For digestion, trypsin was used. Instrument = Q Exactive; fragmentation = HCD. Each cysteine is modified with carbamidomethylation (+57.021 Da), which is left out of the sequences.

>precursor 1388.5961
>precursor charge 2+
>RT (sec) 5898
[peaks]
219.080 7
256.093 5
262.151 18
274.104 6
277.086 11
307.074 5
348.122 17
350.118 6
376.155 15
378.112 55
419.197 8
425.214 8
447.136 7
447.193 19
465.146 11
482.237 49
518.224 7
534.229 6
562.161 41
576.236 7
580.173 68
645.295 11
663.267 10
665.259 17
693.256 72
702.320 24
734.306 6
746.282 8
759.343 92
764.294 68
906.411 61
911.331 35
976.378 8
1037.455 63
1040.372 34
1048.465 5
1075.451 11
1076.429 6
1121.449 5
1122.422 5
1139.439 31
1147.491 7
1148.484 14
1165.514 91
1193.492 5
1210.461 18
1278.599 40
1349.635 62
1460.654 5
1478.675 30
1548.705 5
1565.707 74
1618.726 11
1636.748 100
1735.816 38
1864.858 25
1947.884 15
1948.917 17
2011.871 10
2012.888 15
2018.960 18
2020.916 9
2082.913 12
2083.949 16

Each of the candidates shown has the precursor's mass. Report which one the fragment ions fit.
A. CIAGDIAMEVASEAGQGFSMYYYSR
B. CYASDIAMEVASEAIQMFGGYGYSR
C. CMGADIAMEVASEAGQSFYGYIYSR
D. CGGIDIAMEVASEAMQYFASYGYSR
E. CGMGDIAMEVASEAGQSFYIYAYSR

The answer is B, CYASDIAMEVASEAIQMFGGYGYSR.

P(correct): 0.90
Fragment ions: 262.151: y2+ | 425.214: y3+ | 482.237: y4+ | 645.295: y5+ | 702.320: y6+ | 759.343: y7+ | 906.411: y8+ | 1037.455: y9+ | 1165.514: y10+ | 1278.599: y11+ | 1349.635: y12+ | 1478.675: y13+ | 1565.707: y14+ | 1636.748: y15+ | 1735.816: y16+ | 1864.858: y17+ | 1147.491: y10-H2O+ | 1148.484: y10-NH3+ | 1460.654: y13-H2O+ | 1618.726: y15-H2O+ | 1193.492: b11-H2O+ | 256.093: int(ASD-H2O) | 274.104: int(ASD)